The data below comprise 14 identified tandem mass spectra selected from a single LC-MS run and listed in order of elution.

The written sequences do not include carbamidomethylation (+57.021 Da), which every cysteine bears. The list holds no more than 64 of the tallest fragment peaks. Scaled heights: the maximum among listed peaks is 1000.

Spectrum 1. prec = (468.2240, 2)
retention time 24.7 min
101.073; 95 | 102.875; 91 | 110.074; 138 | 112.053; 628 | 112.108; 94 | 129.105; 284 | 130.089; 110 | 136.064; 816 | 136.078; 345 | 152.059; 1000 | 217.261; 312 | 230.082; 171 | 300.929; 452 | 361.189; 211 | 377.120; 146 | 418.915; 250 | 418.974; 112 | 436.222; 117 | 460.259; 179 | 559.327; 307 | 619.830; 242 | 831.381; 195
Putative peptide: NDM(+15.99)VVGER [probable, 90%]
Theoretical neutral mass: 934.4178 Da
Share of listed intensity explained: 14%
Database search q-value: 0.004
Source protein: lipoate--protein ligase (lplJ, A0A1D2LUD1)
Observed mass: 934.433 Da
Residues the ladder does not order: N1-D2, G6-R8
Fragment matches:
ion	m/z
y3	361.189
y4	460.259
y5	559.327
b2	230.082

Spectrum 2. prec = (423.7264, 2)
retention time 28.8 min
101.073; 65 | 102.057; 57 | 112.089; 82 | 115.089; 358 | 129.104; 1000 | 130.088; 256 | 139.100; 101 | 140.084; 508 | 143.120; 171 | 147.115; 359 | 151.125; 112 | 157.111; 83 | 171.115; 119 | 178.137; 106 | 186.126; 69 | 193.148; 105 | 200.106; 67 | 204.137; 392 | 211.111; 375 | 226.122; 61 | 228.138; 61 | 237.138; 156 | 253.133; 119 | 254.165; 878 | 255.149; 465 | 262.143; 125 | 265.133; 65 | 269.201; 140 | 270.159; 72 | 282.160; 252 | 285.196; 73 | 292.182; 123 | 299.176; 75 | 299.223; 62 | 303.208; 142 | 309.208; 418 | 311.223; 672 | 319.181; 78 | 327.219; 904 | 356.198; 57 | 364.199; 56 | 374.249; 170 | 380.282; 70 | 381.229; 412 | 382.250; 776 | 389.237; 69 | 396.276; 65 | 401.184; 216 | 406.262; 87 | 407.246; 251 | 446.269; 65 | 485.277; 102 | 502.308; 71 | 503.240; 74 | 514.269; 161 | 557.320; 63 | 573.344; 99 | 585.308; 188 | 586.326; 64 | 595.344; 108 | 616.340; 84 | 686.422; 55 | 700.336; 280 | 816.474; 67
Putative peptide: EDRLADK [probable, 90%]
Theoretical neutral mass: 845.4243 Da
Share of listed intensity explained: 21%
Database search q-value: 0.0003
Observed mass: 845.438 Da
Residues the ladder does not order: E1-R3
Fragment matches:
ion	m/z
y1	147.115
y2	262.143
y4	446.269
b3	401.184
b4	514.269
b5	585.308
b6	700.336
y1-H2O	129.104
y1-NH3	130.088
a1	102.057
imm(R-NH3)	112.089

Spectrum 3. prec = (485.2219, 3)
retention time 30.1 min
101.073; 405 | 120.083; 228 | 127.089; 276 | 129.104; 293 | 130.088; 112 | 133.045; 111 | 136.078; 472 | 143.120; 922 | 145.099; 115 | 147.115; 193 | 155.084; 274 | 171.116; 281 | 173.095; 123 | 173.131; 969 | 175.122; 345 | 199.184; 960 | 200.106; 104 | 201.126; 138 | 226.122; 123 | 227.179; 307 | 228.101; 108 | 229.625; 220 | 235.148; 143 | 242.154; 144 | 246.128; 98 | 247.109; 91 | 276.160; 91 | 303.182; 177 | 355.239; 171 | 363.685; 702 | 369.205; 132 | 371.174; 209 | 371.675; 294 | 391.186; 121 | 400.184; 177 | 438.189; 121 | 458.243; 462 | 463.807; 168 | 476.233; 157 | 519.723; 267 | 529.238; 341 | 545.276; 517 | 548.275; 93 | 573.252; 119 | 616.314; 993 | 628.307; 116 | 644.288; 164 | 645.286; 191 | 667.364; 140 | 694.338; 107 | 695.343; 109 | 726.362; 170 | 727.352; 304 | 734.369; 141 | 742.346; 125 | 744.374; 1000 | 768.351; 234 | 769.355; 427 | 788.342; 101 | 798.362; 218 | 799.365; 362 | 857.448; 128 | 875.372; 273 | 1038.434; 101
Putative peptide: GSTAVYSCVCGHR [probable, 90%]
Theoretical neutral mass: 1452.6238 Da
Share of listed intensity explained: 14%
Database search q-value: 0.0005
Source protein: DNA topoisomerase 3 (topB, A0A2X0QJF9)
Observed mass: 1452.644 Da
Residues the ladder does not order: G1-V5, G11-H12
Fragment matches:
ion	m/z
y1	175.122
y3	369.205
y4	529.238
y5	628.307
y6	788.342
y7	875.372
y7++	438.189
y8	1038.434
y8++	519.723
b3-H2O	228.101
imm(C(cam))	133.045
imm(Y)	136.078

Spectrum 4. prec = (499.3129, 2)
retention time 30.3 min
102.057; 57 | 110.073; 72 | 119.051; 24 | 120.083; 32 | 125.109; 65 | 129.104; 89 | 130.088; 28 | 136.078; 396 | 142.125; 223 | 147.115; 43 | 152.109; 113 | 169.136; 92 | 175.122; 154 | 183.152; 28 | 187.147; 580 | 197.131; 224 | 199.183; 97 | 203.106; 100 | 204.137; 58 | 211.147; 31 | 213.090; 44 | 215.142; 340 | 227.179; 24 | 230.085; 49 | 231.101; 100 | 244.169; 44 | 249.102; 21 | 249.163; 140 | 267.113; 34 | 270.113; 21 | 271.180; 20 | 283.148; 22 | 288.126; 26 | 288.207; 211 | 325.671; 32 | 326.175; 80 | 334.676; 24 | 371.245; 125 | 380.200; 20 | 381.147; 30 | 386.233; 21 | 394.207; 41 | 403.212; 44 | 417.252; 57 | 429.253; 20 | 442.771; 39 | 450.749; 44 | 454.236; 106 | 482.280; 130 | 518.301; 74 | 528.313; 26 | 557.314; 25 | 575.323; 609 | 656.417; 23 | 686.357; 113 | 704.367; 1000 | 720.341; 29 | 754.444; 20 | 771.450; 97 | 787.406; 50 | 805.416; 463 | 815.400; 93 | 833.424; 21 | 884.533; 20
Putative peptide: LLDKVNAPK [probable, 90%]
Theoretical neutral mass: 996.5968 Da
Share of listed intensity explained: 8%
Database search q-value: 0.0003
Source protein: DNA-binding protein Spo0J-like (noc, A0A1D2JYU8)
Observed mass: 996.611 Da
Residues the ladder does not order: K4-V5, N6-A7
Fragment matches:
ion	m/z
y1	147.115
y2	244.169
y4	429.253
y6	656.417
y7	771.450
y7++	386.233
y8	884.533
y8++	442.771
b2	227.179
y1-H2O	129.104
y1-NH3	130.088
b8-H2O++	417.252
a2	199.183

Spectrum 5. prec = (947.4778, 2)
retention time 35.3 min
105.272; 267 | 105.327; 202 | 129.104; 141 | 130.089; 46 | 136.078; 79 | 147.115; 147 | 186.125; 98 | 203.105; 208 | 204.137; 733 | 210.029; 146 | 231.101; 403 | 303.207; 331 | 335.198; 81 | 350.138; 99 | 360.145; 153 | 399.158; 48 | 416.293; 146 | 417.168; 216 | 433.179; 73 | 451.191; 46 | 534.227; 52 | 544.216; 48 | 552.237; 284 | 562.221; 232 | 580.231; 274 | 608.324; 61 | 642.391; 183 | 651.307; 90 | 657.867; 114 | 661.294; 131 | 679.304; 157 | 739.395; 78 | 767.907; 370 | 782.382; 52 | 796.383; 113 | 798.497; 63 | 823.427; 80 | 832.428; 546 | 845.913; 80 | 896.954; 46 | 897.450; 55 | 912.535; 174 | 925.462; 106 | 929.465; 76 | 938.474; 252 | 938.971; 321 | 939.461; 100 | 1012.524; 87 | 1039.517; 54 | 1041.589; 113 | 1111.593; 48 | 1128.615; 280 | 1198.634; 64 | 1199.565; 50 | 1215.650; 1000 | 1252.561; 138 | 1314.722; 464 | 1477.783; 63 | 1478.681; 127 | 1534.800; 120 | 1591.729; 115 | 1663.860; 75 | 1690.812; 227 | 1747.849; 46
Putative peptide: TEEGYVSSENRPELVGK [confident, 99%]
Theoretical neutral mass: 1892.9116 Da
Share of listed intensity explained: 86%
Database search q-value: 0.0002
Observed mass: 1892.941 Da
Residues the ladder does not order: P12-E13
Fragment matches:
ion	m/z
y1	147.115
y2	204.137
y3	303.207
y4	416.293
y6	642.391
y7	798.497
y8	912.535
y9	1041.589
y10	1128.615
y11	1215.650
y11++	608.324
y12	1314.722
y12++	657.867
y13	1477.783
y13++	739.395
y14	1534.800
y14++	767.907
y15	1663.860
y15++	832.428
y16++	896.954
b2	231.101
b3	360.145
b4	417.168
b5	580.231
b6	679.304
b11	1252.561
b14	1591.729
b14++	796.383
b15	1690.812
b15++	845.913
b16	1747.849
y1-H2O	129.104
y1-NH3	130.089
y2-H2O	186.125
y10-NH3	1111.593
y11-NH3	1198.634
y15-H2O++	823.427
b4-H2O	399.158
b5-H2O	562.221
b6-H2O	661.294
a2	203.105
a5	552.237
a6	651.307
precursor-H2O++	938.474
precursor-NH3++	938.971
int(EGY)	350.138
imm(Y)	136.078
y16++ isotope	897.450

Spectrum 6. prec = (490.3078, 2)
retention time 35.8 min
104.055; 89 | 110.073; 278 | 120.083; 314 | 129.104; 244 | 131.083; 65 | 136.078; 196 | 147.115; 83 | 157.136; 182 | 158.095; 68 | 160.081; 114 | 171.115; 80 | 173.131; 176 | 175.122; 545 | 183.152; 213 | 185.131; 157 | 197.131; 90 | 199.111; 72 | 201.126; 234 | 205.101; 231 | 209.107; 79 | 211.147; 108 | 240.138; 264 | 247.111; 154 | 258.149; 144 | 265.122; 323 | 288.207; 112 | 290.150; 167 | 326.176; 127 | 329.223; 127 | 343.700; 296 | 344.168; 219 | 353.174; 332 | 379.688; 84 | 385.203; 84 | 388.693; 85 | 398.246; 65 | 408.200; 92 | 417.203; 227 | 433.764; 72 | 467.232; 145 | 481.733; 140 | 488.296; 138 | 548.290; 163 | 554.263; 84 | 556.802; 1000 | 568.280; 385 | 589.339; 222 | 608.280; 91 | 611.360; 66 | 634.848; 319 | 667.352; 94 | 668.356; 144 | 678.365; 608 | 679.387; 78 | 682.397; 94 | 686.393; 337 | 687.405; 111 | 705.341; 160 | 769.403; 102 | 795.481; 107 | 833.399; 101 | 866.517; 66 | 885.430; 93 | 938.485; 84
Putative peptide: LALAHVVEK [probable, 90%]
Theoretical neutral mass: 978.5862 Da
Share of listed intensity explained: 14%
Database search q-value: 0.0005
Source protein: Exodeoxyribonuclease 7 large subunit (xseA, A0A291KHF5)
Observed mass: 978.601 Da
Residues the ladder does not order: H5-E8
Fragment matches:
ion	m/z
y1	147.115
y5	611.360
y6	682.397
y7	795.481
y7++	398.246
y8	866.517
y8++	433.764
b2	185.131
y1-H2O	129.104
y2-H2O	258.149
a2	157.136
imm(H)	110.073

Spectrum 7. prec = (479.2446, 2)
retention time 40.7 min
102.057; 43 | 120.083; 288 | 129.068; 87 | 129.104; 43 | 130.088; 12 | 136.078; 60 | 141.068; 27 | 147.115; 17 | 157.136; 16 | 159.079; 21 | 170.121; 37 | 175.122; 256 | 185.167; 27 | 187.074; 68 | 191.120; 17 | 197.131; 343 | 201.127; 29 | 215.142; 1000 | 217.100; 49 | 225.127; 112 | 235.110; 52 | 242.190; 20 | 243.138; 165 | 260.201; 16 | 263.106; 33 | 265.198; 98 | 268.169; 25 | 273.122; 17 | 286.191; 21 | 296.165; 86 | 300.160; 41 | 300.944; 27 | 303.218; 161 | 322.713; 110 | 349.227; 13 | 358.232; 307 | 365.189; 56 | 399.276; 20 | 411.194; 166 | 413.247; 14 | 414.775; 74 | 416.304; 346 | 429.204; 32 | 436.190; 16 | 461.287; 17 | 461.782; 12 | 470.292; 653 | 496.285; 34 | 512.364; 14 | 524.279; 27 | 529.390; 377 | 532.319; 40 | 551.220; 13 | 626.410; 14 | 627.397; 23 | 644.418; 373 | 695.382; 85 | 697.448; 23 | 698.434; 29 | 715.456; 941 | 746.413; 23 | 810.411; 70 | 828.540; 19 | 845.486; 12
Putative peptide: FDYSNALK [probable, 90%]
Theoretical neutral mass: 956.4603 Da
Share of listed intensity explained: 10%
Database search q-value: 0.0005
Source protein: Glucose-6-phosphate isomerase (pgi, A0A1D2LA04)
Observed mass: 956.475 Da
Residues the ladder does not order: S4-A6
Fragment matches:
ion	m/z
y1	147.115
y2	260.201
y5	532.319
y6	695.382
y7	810.411
b2	263.106
y1-H2O	129.104
y1-NH3	130.088
y2-H2O	242.190
a2	235.110
imm(F)	120.083
imm(Y)	136.078

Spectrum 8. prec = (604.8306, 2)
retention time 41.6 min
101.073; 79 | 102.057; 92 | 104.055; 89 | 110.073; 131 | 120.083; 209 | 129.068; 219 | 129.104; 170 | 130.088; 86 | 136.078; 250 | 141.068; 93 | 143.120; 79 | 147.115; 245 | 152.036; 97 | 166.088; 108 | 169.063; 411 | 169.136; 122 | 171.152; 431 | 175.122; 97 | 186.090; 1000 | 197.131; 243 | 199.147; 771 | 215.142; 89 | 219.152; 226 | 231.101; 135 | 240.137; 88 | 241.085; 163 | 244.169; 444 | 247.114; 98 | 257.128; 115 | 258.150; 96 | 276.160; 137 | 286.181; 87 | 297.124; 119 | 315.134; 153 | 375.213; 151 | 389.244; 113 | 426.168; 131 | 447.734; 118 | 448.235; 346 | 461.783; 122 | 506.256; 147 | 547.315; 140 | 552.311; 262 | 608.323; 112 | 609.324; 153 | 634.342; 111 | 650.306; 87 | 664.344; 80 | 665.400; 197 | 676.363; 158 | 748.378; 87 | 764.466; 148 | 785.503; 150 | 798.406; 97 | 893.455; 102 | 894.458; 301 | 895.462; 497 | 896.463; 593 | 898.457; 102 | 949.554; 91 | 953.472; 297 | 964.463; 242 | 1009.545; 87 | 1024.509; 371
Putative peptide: DNGHDVIIGIR [probable, 90%]
Theoretical neutral mass: 1207.6309 Da
Share of listed intensity explained: 5%
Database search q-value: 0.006
Source protein: Ketol-acid reductoisomerase (NADP(+)) (ilvC, A0A1D2JR28)
Observed mass: 1207.647 Da
Residues the ladder does not order: N2-G3, D5-I10
Fragment matches:
ion	m/z
y1	175.122
y7	785.503
y8++	461.783
y10++	547.315
imm(H)	110.073

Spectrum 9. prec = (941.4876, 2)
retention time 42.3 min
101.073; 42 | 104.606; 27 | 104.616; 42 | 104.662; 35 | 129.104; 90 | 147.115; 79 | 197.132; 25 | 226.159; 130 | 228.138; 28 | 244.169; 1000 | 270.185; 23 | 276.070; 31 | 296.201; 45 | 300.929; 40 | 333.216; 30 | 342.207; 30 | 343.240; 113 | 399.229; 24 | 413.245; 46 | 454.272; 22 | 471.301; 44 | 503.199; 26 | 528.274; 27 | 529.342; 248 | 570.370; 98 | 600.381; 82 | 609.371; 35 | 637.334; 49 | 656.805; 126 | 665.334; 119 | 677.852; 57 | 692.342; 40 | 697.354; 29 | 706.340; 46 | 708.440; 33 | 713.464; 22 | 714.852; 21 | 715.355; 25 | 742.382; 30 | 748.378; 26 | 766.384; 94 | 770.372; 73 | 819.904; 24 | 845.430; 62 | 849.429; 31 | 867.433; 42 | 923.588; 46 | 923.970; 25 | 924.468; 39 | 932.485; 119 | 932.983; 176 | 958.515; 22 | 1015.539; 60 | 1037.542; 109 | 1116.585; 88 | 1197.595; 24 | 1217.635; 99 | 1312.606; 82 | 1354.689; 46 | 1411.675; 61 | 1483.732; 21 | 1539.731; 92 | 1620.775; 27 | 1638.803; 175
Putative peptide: VGLEEHTTGICDVQVPK [confident, 99%]
Theoretical neutral mass: 1880.9302 Da
Share of listed intensity explained: 78%
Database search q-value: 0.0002
Source protein: HPr kinase/phosphorylase (hprK, A0A2X0QPX5)
Observed mass: 1880.961 Da
Residues the ladder does not order: V1-L3, C11-D12
Fragment matches:
ion	m/z
y1	147.115
y2	244.169
y3	343.240
y4	471.301
y5	570.370
y7	845.430
y8	958.515
y9	1015.539
y10	1116.585
y11	1217.635
y12	1354.689
y12++	677.852
y13	1483.732
y13++	742.382
b3	270.185
b4	399.229
b5	528.274
b6	665.334
b7	766.384
b8	867.433
b10	1037.542
b12	1312.606
b12++	656.805
b13	1411.675
b13++	706.340
b14	1539.731
b14++	770.372
b15	1638.803
b15++	819.904
y2-H2O	226.159
y4-NH3	454.272
b7-H2O	748.378
b8-H2O	849.429
a2	129.104
precursor-H2O++	932.485
int(VP)	197.132
int(VQ)	228.138
int(CD)	276.070
int(CDVQ)	503.199
imm(Q)	101.073
precursor-H2O++ isotope	932.983

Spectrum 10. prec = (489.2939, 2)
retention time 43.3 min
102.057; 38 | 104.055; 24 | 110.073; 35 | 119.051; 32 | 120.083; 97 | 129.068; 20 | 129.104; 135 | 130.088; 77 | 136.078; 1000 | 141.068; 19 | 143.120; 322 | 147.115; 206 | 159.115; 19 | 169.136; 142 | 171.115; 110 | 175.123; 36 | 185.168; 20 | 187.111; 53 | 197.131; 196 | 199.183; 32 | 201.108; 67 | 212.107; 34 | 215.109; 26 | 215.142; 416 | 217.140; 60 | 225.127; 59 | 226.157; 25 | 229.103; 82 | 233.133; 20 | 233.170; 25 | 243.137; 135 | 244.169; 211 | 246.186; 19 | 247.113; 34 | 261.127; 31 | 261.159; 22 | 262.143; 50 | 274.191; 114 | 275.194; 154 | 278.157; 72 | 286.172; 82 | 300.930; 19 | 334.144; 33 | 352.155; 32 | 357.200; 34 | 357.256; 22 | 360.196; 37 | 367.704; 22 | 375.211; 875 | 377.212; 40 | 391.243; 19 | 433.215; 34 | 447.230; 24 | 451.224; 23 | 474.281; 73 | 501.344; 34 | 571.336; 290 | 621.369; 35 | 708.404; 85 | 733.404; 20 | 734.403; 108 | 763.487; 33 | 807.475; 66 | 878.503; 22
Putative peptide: GIVSYTIPK [confident, 99%]
Theoretical neutral mass: 976.5593 Da
Share of listed intensity explained: 38%
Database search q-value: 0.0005
Source protein: DUF2479 domain-containing protein (CNY62_01450, A0A1D2KT36)
Observed mass: 976.573 Da
Residues the ladder does not order: G1-I2, Y5-T6
Fragment matches:
ion	m/z
y1	147.115
y2	244.169
y3	357.256
y5	621.369
y6	708.404
y7	807.475
b2	171.115
y1-H2O	129.104
y1-NH3	130.088
y2-H2O	226.157
a2	143.120
int(SYT-H2O)	334.144
int(SYT)	352.155
int(VSYT)	451.224
imm(Y)	136.078

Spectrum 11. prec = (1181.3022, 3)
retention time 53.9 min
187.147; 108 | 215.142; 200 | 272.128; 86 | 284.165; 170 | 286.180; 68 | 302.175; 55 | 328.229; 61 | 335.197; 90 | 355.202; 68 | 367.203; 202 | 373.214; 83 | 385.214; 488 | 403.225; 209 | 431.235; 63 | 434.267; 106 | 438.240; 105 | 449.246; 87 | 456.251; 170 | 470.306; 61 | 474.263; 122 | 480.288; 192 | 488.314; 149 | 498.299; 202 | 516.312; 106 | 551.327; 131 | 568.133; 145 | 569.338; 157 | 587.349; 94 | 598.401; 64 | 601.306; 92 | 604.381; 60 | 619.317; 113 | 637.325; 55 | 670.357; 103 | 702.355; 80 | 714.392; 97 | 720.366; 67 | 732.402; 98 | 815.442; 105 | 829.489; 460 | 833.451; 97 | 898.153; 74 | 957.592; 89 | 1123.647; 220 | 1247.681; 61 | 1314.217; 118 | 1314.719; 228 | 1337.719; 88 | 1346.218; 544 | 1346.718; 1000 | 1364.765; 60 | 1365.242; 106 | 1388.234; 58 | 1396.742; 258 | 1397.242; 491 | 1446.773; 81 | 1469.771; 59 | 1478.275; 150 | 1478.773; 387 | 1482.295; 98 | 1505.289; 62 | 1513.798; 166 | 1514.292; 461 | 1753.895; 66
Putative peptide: LTSTIAYTPTTFQQTVDLM(+15.99)GTGQLKPQGIVTSK [probable, 90%]
Theoretical neutral mass: 3540.8386 Da
Share of listed intensity explained: 71%
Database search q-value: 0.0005
Source protein: Butanediol dehydrogenase (bdhA, A0A1D2L4Z9)
Observed mass: 3540.885 Da
Residues the ladder does not order: L1-T2, P9-L24, P26-Q27, G28-I29, T31-K33
Fragment matches:
ion	m/z
y3	335.197
y4	434.267
y6	604.381
y8	829.489
y9	957.592
y25++	1346.218
y26++	1396.742
y27++	1478.275
y28++	1513.798
b2	215.142
b3	302.175
b4	403.225
b5	516.312
b6	587.349
b27++	1469.771
y25-CH4SO++	1314.217
y25-NH3++	1337.719
y26-NH3++	1388.234
y28-NH3++	1505.289
b3-H2O	284.165
b4-H2O	385.214
b5-H2O	498.299
b6-H2O	569.338
b7-H2O	732.402
b8-H2O	833.451
a2	187.147
a5	488.314
int(TIA)	286.180
int(STIA)	373.214
int(TIAY)	449.246
y25-CH4SO++ isotope	1314.719
y25++ isotope	1346.718
y26++ isotope	1397.242
y27++ isotope	1478.773
y28++ isotope	1514.292

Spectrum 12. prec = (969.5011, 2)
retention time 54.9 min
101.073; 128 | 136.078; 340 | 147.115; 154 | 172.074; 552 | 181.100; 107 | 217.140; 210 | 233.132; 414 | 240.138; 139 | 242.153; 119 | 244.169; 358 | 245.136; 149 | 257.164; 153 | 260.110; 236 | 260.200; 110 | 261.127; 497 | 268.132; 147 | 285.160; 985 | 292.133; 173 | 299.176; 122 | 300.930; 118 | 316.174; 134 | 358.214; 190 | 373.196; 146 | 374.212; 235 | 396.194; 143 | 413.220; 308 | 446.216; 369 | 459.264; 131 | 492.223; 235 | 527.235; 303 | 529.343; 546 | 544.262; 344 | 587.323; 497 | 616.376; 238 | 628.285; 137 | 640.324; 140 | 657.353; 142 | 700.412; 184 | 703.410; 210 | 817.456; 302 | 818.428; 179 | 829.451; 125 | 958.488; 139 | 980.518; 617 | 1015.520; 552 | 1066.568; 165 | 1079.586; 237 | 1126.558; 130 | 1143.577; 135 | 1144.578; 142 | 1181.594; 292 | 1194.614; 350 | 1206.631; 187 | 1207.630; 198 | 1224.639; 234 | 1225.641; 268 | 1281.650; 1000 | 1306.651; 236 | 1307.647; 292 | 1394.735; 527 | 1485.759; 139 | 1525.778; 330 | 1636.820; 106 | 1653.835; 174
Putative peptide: NGIQMLSDVYNSSPTALK [confident, 99%]
Theoretical neutral mass: 1936.9564 Da
Share of listed intensity explained: 57%
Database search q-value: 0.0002
Source protein: UDP-N-acetylmuramoyl-tripeptide--D-alanyl-D-alanine ligase (murF, A0A2X0PWY2)
Observed mass: 1936.988 Da
Residues the ladder does not order: N1-G2, P14-A16
Fragment matches:
ion	m/z
y1	147.115
y2	260.200
y5	529.343
y6	616.376
y7	703.410
y8	817.456
y9	980.518
y10	1079.586
y11	1194.614
y12	1281.650
y13	1394.735
y14	1525.778
y15	1653.835
b2	172.074
b3	285.160
b4	413.220
b5	544.262
b6	657.353
b9	958.488
y15-NH3	1636.820
b3-NH3	268.132
b4-NH3	396.194
b5-NH3	527.235
b6-NH3	640.324
a3	257.164
int(ML-CO)	217.140
int(IQ)	242.153
int(ML)	245.136
int(QM)	260.110
int(GIQ)	299.176
int(IQM)	373.196
imm(Q)	101.073
imm(Y)	136.078

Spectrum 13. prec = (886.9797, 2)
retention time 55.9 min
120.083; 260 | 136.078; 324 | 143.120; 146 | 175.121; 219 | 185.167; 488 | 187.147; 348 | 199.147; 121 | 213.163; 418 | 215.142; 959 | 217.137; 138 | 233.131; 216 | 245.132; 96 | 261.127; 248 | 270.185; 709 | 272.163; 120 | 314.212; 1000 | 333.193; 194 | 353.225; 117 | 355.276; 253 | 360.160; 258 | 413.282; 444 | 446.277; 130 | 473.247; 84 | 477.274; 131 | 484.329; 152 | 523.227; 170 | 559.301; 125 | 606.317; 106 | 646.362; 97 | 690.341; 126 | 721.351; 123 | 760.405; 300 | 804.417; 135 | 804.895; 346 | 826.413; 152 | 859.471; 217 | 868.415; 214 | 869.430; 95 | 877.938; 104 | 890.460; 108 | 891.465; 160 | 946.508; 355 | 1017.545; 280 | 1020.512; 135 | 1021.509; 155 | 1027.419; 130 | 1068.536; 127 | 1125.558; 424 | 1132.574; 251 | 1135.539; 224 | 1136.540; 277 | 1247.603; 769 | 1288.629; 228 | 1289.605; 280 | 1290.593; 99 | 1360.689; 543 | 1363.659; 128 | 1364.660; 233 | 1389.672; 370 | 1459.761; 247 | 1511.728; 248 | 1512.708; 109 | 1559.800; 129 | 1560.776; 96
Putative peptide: TLVVIDDASVNAEISAR [probable, 90%]
Theoretical neutral mass: 1771.9316 Da
Share of listed intensity explained: 40%
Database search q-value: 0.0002
Source protein: Large ribosomal subunit protein uL4 (rplD, A0A1D2KCZ3)
Observed mass: 1771.945 Da
Residues the ladder does not order: T1-L2, A12-E13, S15-A16
Fragment matches:
ion	m/z
y1	175.121
y3	333.193
y4	446.277
y6	646.362
y7	760.405
y8	859.471
y9	946.508
y10	1017.545
y11	1132.574
y12	1247.603
y13	1360.689
y14	1459.761
b2	215.142
b3	314.212
b4	413.282
a2	187.147
int(ISA)	272.163
Probable second peptide in the scan: YPFDLDESLMNQAAR, charge 2, m/z 885.42; its peaks: b2 261.127, b4 523.227, y5 559.301, y6 690.341, y8 890.460

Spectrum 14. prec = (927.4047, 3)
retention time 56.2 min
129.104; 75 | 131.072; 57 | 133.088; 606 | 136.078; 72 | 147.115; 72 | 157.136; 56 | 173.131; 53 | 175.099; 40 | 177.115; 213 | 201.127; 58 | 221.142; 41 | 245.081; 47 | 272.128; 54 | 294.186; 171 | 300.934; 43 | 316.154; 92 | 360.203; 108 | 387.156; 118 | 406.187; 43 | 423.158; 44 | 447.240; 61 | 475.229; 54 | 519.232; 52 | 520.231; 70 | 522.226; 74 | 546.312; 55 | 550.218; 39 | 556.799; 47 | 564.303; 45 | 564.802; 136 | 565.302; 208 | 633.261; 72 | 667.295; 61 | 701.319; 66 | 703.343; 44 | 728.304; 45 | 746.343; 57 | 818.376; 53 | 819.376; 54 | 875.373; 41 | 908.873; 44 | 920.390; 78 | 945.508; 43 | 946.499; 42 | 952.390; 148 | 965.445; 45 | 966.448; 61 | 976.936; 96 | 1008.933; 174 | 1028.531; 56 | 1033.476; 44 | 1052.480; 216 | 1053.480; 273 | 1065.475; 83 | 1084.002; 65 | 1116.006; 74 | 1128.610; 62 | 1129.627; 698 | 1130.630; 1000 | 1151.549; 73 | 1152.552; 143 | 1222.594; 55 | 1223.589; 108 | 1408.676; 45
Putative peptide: VGDDYTILSDIQGM(+15.99)EDHFGDM(+15.99)DFK [probable, 90%]
Theoretical neutral mass: 2779.1629 Da
Share of listed intensity explained: 24%
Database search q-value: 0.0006
Source protein: Polyribonucleotide nucleotidyltransferase (pnp, A0A1D2KHP7)
Observed mass: 2779.192 Da
Residues the ladder does not order: V1-D3, D10-H17, G19-D22
Fragment matches:
ion	m/z
y1	147.115
y2	294.186
y6	728.304
y7	875.373
y15++	908.873
y16++	952.390
y17++	1008.933
y18++	1065.475
y19++	1116.006
b3	272.128
b4	387.156
b5	550.218
y16-CH4SO++	920.390
y17-CH4SO++	976.936
y18-CH4SO++	1033.476
y19-CH4SO++	1084.002
b6-H2O	633.261
b7-H2O	746.343
a2	129.104
a5	522.226
imm(Y)	136.078
Probable second peptide in the scan: SLDEGQAVSFDVEDGQR, charge 2, m/z 926.43; its peaks: b2 201.127, b3 316.154, y3 360.203, y4 475.229, b7 701.319, y6 703.343, y7 818.376, y8 965.445, y9 1052.480, y10 1151.549, y11 1222.594

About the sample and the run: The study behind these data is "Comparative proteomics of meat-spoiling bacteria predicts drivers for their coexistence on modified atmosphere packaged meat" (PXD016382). Sample details: material: bacterial cells; medium: meat simulation medium; time: exponential growth phase. enzyme=trypsin. Spectra were acquired by HCD fragmentation; the instrument was Q Exactive HF-X.